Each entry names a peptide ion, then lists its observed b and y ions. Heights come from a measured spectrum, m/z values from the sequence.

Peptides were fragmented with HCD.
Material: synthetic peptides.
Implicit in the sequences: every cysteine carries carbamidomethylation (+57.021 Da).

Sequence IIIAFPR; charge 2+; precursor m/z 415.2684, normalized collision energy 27
  175.119   1 = y1
  227.175   24 = b2
  272.172   3 = y2
  302.184   2 = y5++
  340.259   2 = b3
  419.240   9 = y3
  490.277   31 = y4
  603.361   100 = y5
  716.445   9 = y6

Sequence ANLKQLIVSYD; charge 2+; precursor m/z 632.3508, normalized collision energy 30
  134.045   5 = y1
  186.087   21 = b2
  297.108   100 = y2
  299.171   8 = b3
  334.708   3 = b6++
  384.140   28 = y3
  391.250   11 = b7++
  427.266   5 = b4
  440.784   4 = b8++
  483.209   11 = y4
  484.300   10 = b9++
  555.325   16 = b5
  668.409   60 = b6
  781.493   64 = b7
  880.561   42 = b8
  965.530   6 = y8
  967.594   28 = b9

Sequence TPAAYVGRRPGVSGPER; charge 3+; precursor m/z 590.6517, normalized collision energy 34
  175.119   98 = y1
  199.108   30 = b2
  270.145   21 = b3
  341.182   14 = b4
  401.214   5 = y3
  458.236   7 = y4
  477.759   9 = y9++
  486.772   19 = b9++
  504.245   7 = b5
  545.268   19 = y5
  555.810   5 = y10++
  584.321   9 = y11++
  633.855   9 = y12++
  644.336   5 = y6
  685.370   19 = b14++
  701.358   7 = y7
  715.387   21 = y13++
  733.897   14 = b15++
  750.905   19 = y14++
  786.424   28 = y15++
  798.410   100 = y8
  834.950   5 = y16++

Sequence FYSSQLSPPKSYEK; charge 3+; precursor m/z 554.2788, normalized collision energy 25
  147.113   1 = y1
  311.139   12 = b2
  398.171   2 = b3
  424.729   6 = y7++
  468.245   2 = y8++
  524.787   2 = y9++
  588.817   3 = y10++
  632.333   8 = y11++
  675.849   100 = y12++
  751.398   2 = y6
  757.380   23 = y13++
  848.451   13 = y7
  935.483   7 = y8
  1048.567   2 = y9

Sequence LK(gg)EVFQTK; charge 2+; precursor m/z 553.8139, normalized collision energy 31
  147.113   16 = y1
  248.160   26 = y2
  356.229   12 = b2
  376.219   9 = y3
  430.237   2 = b6++
  485.272   9 = b3
  497.272   35 = y7++
  523.287   28 = y4
  584.340   9 = b4
  622.356   22 = y5
  731.409   9 = b5
  751.398   100 = y6
  859.467   6 = b6
  993.536   24 = y7

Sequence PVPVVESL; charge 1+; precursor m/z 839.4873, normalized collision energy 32
  132.102   1 = y1
  197.128   100 = b2
  219.134   14 = y2
  294.181   19 = b3
  348.177   3 = y3
  393.250   31 = b4
  447.245   10 = y4
  492.318   15 = b5
  621.361   10 = b6
  643.366   84 = y6
  708.393   5 = b7
  742.435   3 = y7

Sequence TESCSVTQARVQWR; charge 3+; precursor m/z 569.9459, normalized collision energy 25
  231.098   21 = b2
  318.130   2 = b3
  522.789   6 = y8++
  572.323   5 = y9++
  615.839   17 = y10++
  695.854   15 = y11++
  739.370   100 = y12++
  803.891   4 = y13++

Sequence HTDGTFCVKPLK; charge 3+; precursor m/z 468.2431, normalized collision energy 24
  147.113   80 = y1
  239.114   40 = b2
  357.250   80 = y3
  372.725   40 = y6++
  446.260   40 = y7++
  485.345   60 = y4
  512.210   100 = b5
  525.294   40 = y9++
  582.808   80 = y10++
  584.413   80 = y5
  628.808   100 = b11++
  633.332   100 = y11++
  659.278   80 = b6
  744.444   80 = y6
  819.309   20 = b7
  918.377   40 = b8

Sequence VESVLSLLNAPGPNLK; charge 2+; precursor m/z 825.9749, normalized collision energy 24
  147.113   5 = y1
  229.118   13 = b2
  260.197   4 = y2
  316.150   16 = b3
  415.219   12 = b4
  471.293   6 = y4
  528.314   15 = y5
  615.335   6 = b6
  618.869   3 = y12++
  625.367   100 = y6
  696.404   32 = y7
  711.919   2 = y14++
  728.419   10 = b7
  810.447   60 = y8
  841.503   7 = b8
  923.531   60 = y9
  955.546   4 = b9
  1026.583   23 = b10
  1036.615   24 = y10
  1123.636   61 = b11
  1236.731   32 = y12
  1335.799   3 = y13
  1391.753   1 = b14
  1422.832   7 = y14
  1504.837   2 = b15

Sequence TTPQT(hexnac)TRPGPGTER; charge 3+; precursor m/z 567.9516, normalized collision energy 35
  175.119   4 = y1
  203.103   7 = b2
  485.757   2 = y9++
  637.820   5 = y10++
  701.850   6 = y11++
  713.358   9 = y7
  750.376   100 = y12++

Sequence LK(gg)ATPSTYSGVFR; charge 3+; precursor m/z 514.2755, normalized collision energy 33
  175.119   8 = y1
  283.158   1 = y5++
  313.187   2 = b5++
  322.187   9 = y2
  356.229   6 = b2
  364.690   2 = y6++
  421.256   7 = y3
  427.266   4 = b3
  478.277   47 = y4
  507.256   1 = y9++
  528.314   26 = b4
  565.309   100 = y5
  625.367   2 = b5
  712.399   6 = b6
  728.373   33 = y6
  813.446   16 = b7
  829.420   10 = y7
  916.452   4 = y8

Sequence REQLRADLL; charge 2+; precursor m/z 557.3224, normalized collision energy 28
  132.102   2 = y1
  245.186   2 = y2
  286.151   3 = b2
  342.201   5 = b5++
  377.720   1 = b6++
  414.210   1 = b3
  435.233   100 = b7++
  491.775   12 = b8++
  527.294   2 = b4
  700.435   1 = y6
  828.494   2 = y7
  957.536   3 = y8

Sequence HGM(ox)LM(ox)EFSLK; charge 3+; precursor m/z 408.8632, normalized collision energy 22
  147.113   30 = y1
  171.565   6 = b3++
  195.088   3 = b2
  228.107   12 = b4++
  247.652   3 = y4++
  260.197   13 = y2
  301.625   40 = b5++
  342.123   33 = b3
  347.229   27 = y3
  366.146   12 = b6++
  385.691   11 = y6++
  455.207   100 = b4
  494.297   43 = y4
  602.242   11 = b5
  623.340   96 = y5
  731.285   13 = b6
  770.375   15 = y6
  965.386   2 = b8

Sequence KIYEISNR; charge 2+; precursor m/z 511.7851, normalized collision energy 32
  175.119   3 = y1
  242.186   5 = b2
  376.194   6 = y3
  405.250   2 = b3
  489.278   16 = y4
  618.321   18 = y5
  781.384   100 = y6
  894.468   36 = y7